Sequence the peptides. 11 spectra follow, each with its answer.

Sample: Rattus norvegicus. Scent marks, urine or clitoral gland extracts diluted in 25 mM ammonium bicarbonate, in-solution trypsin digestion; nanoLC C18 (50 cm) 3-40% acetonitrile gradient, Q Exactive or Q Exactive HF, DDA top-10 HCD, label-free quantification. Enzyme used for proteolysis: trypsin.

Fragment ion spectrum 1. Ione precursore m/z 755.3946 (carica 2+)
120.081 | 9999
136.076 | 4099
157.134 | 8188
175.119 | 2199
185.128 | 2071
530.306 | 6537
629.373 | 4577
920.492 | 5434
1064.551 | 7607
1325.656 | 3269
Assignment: ALGGFGSGAYVGLGAGR
Confidence: 90%
Other possibilities: nothing close
Peak labels: F immonium 120.081 | Y immonium 136.076 | a2 157.134 | y1 175.119 | b2 185.128 | y6 530.306 | y7 629.373 | y10 920.492 | y12 1064.551 | y15 1325.656

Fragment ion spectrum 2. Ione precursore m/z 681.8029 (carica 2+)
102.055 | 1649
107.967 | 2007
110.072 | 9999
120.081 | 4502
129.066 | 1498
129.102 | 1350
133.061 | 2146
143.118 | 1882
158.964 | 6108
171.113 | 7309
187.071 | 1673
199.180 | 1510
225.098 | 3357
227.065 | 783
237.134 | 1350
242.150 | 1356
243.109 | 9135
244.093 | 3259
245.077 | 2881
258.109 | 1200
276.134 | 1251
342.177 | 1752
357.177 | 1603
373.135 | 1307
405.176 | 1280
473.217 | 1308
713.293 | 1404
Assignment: IGADEFQEMVHS
Confidence: 99%
Other possibilities: nothing close
Peak labels: E immonium 102.055 | H immonium 110.072 | F immonium 120.081 | int. GA 129.066 | a2 143.118 | b2 171.113 | int. AD 187.071 | y2-H2O 225.098 | int. DE-H2O 227.065 | int. VH 237.134 | b3 242.150 | y2 243.109 | int. GAD 244.093 | int. DE 245.077 | int. QE 258.109 | int. FQ 276.134 | y3 342.177 | b4 357.177 | int. GADE 373.135 | int. EFQ 405.176 | y4 473.217 | y6-NH3 713.293

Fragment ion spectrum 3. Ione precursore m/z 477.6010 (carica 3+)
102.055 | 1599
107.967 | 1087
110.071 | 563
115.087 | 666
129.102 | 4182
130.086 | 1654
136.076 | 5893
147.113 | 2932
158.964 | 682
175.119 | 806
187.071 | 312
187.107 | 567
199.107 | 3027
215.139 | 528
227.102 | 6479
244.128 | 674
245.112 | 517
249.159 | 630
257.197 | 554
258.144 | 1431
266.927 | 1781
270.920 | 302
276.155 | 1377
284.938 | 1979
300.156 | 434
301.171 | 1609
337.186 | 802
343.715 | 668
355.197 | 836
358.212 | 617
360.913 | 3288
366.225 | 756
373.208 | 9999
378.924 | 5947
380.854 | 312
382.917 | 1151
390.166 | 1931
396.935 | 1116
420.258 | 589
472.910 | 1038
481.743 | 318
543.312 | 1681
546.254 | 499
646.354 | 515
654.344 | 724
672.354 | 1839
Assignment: KKPEYLEGLPEK
Confidence: 99%
Other possibilities: nothing close
Peak labels: E immonium 102.055 | b2²⁺ 129.102 | y1-NH3 130.086 | Y immonium 136.076 | y1 147.113 | int. EG 187.071 | y3²⁺ 187.107 | int. PE-CO 199.107 | int. PE 227.102 | b2 257.197 | y2-H2O 258.144 | y2 276.155 | int. LEG 300.156 | y3-H2O 355.197 | y3 373.208 | int. PEY 390.166 | y5 543.312 | b5 646.354 | y6-H2O 654.344 | y6 672.354

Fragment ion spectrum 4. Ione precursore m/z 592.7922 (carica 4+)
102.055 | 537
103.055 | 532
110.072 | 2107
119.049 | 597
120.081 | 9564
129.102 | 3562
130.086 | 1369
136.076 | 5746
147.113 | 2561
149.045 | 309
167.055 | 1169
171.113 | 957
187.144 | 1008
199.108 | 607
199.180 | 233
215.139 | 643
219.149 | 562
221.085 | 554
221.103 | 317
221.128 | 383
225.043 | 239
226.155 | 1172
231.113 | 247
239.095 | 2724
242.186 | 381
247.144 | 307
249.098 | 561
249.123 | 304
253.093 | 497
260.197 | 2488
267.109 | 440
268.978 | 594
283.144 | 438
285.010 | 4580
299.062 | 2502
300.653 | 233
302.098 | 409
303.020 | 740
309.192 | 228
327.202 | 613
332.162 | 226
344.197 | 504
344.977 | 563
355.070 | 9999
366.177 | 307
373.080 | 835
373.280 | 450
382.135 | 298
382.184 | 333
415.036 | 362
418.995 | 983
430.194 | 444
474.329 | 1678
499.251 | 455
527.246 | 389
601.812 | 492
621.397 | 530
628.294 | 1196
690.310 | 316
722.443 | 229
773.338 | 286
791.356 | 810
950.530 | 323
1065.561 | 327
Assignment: TPKDGEYFVEHDGGNTFTILK
Confidence: 99%
Other possibilities: nothing close
Peak labels: E immonium 102.055 | H immonium 110.072 | F immonium 120.081 | y1-H2O 129.102 | y1-NH3 130.086 | Y immonium 136.076 | y1 147.113 | a2 171.113 | y3²⁺ 187.144 | b2 199.108 | int. TI 215.139 | int. FV-CO 219.149 | int. TF-CO 221.128 | int. PK 226.155 | int. TF-H2O 231.113 | y2-H2O 242.186 | int. FV 247.144 | int. EH-H2O 249.098 | int. TF 249.123 | int. HD 253.093 | y2 260.197 | int. EH 267.109 | int. DGE 302.098 | b3-H2O 309.192 | b3 327.202 | int. VEH 366.177 | y3 373.280 | int. EHD 382.135 | int. KDGE 430.194 | y4 474.329 | b5 499.251 | int. PKDGE 527.246 | y11²⁺ 601.812 | y5 621.397 | b6 628.294 | int. PKDGEY 690.310 | y6 722.443 | b7 791.356 | y9 950.530 | y10 1065.561

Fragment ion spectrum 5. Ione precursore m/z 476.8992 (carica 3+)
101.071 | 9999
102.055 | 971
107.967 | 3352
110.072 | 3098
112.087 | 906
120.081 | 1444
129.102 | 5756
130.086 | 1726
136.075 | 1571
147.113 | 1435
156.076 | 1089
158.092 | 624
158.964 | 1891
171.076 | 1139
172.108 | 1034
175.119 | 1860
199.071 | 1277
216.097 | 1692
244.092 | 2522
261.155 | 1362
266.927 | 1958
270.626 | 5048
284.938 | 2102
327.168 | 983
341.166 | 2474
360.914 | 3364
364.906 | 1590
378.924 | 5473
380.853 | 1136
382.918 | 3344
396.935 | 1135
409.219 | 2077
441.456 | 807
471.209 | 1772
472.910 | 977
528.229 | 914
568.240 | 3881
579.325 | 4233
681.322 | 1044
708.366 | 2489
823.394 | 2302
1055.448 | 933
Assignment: RNC[+57.0215]HLMENINK
Confidence: 99%
Other possibilities: nothing close
Peak labels: E immonium 102.055 | H immonium 110.072 | R-NH3 immonium 112.087 | y1-H2O 129.102 | y1-NH3 130.086 | y1 147.113 | b3²⁺ 216.097 | y2 261.155 | b5²⁺ 341.166 | b7²⁺ 471.209 | b8²⁺ 528.229 | b4 568.240 | b5 681.322 | b8 1055.448

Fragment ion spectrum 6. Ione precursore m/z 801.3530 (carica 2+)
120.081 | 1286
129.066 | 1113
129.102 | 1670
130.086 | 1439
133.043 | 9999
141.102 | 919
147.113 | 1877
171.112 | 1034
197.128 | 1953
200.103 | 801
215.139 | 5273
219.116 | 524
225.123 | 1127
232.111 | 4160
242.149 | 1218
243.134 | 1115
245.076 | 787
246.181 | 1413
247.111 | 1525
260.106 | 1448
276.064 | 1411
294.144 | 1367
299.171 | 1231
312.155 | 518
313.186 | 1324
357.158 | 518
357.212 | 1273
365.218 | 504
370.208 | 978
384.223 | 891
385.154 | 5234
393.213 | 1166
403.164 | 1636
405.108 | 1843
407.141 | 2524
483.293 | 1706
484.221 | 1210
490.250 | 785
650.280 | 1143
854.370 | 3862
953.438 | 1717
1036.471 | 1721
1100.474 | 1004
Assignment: EIC[+57.0215]VM[+15.9949]VGFC[+57.0215]DEVK
Confidence: 99%
Other possibilities: nothing close
Peak labels: F immonium 120.081 | y1-H2O 129.102 | y1-NH3 130.086 | C(cam) immonium 133.043 | y1 147.113 | a2 215.139 | int. VM[+15.9949]-CO 219.116 | b2-H2O 225.123 | int. C[+57.0215]V-CO 232.111 | b2 243.134 | int. DE 245.076 | y2 246.181 | int. VM[+15.9949] 247.111 | int. C[+57.0215]V 260.106 | int. C[+57.0215]D 276.064 | y3-H2O 357.212 | b3-H2O 385.154 | b3 403.164 | int. C[+57.0215]DE 405.108 | int. C[+57.0215]VM[+15.9949] 407.141 | b4-H2O 484.221 | y4 490.250 | y5 650.280 | y7 854.370 | y8 953.438 | y9-CH4SO 1036.471 | y9 1100.474

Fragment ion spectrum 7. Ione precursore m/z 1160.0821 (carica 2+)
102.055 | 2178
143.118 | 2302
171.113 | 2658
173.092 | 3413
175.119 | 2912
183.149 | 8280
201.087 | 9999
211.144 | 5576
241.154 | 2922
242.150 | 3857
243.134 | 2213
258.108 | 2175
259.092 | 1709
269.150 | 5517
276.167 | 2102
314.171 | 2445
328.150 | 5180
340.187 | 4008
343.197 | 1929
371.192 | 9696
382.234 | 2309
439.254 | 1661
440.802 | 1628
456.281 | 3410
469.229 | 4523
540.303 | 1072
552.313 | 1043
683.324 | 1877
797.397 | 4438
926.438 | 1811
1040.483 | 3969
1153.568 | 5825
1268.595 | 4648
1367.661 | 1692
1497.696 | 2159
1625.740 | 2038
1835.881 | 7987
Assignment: AELGIPLEEVDLNEMNYLTR
Confidence: 99%
Other possibilities: nothing close
Peak labels: E immonium 102.055 | int. LG-CO 143.118 | int. LG 171.113 | a2 173.092 | y1 175.119 | int. IP-CO 183.149 | b2 201.087 | int. IP 211.144 | int. EL 243.134 | int. EE 259.092 | y2 276.167 | b3 314.171 | int. PLE 340.187 | a4 343.197 | b4 371.192 | int. PLEE 469.229 | y4 552.313 | int. PLEEVD 683.324 | y6 797.397 | y7 926.438 | y8 1040.483 | y9 1153.568 | y10 1268.595 | y11 1367.661 | y13 1625.740 | y15 1835.881

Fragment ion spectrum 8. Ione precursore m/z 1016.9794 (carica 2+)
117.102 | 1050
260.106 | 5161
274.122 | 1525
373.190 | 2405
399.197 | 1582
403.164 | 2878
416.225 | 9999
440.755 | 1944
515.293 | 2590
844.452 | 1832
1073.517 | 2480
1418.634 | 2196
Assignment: VC[+57.0215]LEITEDGGDSIEVPGSR
Confidence: 90%
Other possibilities: nothing close
Peak labels: b2 260.106 | int. C[+57.0215]L 274.122 | b3 373.190 | y4-NH3 399.197 | int. C[+57.0215]LE 403.164 | y4 416.225 | y5 515.293 | y8 844.452 | y11 1073.517 | y14 1418.634

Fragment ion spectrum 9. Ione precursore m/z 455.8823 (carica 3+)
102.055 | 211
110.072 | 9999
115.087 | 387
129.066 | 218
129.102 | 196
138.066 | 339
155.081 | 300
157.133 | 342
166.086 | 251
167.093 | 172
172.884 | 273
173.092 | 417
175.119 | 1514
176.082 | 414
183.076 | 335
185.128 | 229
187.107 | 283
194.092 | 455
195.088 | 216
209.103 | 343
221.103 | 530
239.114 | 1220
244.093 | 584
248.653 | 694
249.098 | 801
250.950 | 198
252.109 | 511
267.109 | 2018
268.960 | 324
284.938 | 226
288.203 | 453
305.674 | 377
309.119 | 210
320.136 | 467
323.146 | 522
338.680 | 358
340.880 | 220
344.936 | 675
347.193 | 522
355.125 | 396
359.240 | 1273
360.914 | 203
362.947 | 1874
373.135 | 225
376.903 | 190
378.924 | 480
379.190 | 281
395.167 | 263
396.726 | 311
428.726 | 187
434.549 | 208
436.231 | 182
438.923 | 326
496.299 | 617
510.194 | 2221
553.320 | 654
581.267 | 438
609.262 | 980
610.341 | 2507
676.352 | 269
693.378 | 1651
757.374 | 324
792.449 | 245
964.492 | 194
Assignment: HEAGDVM[+15.9949]GGHAIR
Confidence: 99%
Other possibilities: nothing close
Peak labels: E immonium 102.055 | H immonium 110.072 | int. AG 129.066 | int. AI-CO 157.133 | int. GH-CO 167.093 | y1 175.119 | int. AI 185.128 | int. GH 195.088 | int. HA 209.103 | a2 239.114 | int. AGD 244.093 | y4²⁺ 248.653 | b2-H2O 249.098 | int. GGH 252.109 | b2 267.109 | y2 288.203 | y6²⁺ 305.674 | b3-H2O 320.136 | int. GGHA 323.146 | y7-CH4SO²⁺ 347.193 | y3 359.240 | int. EAGD 373.135 | y7²⁺ 379.190 | b4 395.167 | y8-CH4SO²⁺ 396.726 | y8²⁺ 428.726 | prec-CH4SO³⁺ 434.549 | y4 496.299 | b5 510.194 | y5 553.320 | a6 581.267 | b6 609.262 | y6 610.341 | y7-CH4SO 693.378 | y7 757.374 | y8-CH4SO 792.449 | y10-CH4SO 964.492

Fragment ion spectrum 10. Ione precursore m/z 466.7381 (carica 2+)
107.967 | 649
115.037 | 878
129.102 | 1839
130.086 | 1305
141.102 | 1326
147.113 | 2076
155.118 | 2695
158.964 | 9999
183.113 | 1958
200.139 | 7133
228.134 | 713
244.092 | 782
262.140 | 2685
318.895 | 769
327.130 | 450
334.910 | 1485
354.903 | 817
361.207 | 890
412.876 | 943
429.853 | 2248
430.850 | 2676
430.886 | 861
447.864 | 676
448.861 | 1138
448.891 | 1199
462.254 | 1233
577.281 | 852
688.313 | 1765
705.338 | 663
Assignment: NIQDTVDK
Confidence: 99%
Other possibilities: nothing close
Peak labels: y1-H2O 129.102 | y1-NH3 130.086 | y1 147.113 | a2 200.139 | b2 228.134 | y2 262.140 | y3 361.207 | y4 462.254 | y5 577.281 | y6-NH3 688.313 | y6 705.338

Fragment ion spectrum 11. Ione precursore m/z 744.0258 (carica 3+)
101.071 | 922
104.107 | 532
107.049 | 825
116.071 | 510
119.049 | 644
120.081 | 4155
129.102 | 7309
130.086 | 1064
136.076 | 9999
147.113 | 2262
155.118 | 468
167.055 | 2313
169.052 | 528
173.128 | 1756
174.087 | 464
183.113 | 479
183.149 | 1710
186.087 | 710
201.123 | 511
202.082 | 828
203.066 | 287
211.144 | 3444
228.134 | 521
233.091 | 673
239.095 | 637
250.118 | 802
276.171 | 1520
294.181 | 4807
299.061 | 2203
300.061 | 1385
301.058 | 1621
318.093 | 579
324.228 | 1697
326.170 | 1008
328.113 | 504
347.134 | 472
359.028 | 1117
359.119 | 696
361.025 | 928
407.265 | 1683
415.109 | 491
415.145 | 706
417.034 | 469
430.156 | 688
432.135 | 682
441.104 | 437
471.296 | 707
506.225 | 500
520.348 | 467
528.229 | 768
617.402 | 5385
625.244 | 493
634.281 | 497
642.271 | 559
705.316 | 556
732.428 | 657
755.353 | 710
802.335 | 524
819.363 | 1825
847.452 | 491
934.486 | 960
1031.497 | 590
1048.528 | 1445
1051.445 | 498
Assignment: FKDDQANYSLNSDDPLIFK
Confidence: 99%
Other possibilities: nothing close
Peak labels: Q immonium 101.071 | F immonium 120.081 | y1-H2O 129.102 | y1-NH3 130.086 | Y immonium 136.076 | y1 147.113 | int. SL-CO 173.128 | int. NS-CO 174.087 | int. SL-H2O 183.113 | int. PL-CO 183.149 | int. AN 186.087 | int. SL 201.123 | int. NS 202.082 | int. SD 203.066 | int. PL 211.144 | int. LN 228.134 | b2 276.171 | y2 294.181 | int. SDD 318.093 | int. PLI 324.228 | int. DPL 326.170 | int. DDP 328.113 | int. DDQ 359.119 | y3 407.265 | int. SDDP 415.145 | int. DDQA 430.156 | int. NSDD 432.135 | int. PLIF 471.296 | b4 506.225 | y4 520.348 | y5 617.402 | b5 634.281 | b6 705.316 | y6 732.428 | b7-NH3 802.335 | b7 819.363 | y7 847.452 | y8 934.486 | y9-NH3 1031.497 | y9 1048.528 | b9-H2O 1051.445